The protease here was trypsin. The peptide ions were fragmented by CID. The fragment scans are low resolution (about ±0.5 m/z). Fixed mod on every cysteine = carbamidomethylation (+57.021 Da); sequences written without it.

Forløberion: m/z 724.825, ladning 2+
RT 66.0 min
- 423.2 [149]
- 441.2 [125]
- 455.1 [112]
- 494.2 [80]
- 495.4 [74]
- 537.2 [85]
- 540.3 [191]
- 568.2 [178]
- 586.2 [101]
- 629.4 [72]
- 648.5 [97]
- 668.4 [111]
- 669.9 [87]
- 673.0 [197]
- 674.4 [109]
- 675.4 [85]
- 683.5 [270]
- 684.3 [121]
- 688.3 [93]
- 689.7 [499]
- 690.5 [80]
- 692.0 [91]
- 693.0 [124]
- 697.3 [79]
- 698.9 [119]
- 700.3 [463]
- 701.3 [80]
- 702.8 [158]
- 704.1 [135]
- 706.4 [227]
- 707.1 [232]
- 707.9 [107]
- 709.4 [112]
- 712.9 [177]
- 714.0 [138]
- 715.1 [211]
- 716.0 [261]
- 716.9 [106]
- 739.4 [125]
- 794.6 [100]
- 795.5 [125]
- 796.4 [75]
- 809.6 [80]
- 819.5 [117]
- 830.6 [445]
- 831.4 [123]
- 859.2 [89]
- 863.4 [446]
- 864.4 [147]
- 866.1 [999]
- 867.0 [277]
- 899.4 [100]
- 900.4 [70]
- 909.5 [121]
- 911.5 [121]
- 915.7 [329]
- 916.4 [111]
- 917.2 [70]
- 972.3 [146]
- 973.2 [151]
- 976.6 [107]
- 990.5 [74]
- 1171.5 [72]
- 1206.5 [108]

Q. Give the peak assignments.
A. 441.2 y3 +YMK, 540.3 y4 +V, 700.3 y5 +C, 863.4 y6 +Y, 976.6 y7 +L, 1206.5 y9 +DD, 586.2 b5, 909.5 b7 +YC, 1171.5 b9 +VY, 423.2 y3-H2O, 455.1 b4-H2O, 568.2 b5-H2O, 990.5 b8-H2O, 716.0 parent-H2O++, 701.3 y5 M+1, 864.4 y6 M+1

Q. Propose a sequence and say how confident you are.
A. ELDDLYCVYMK, almost certain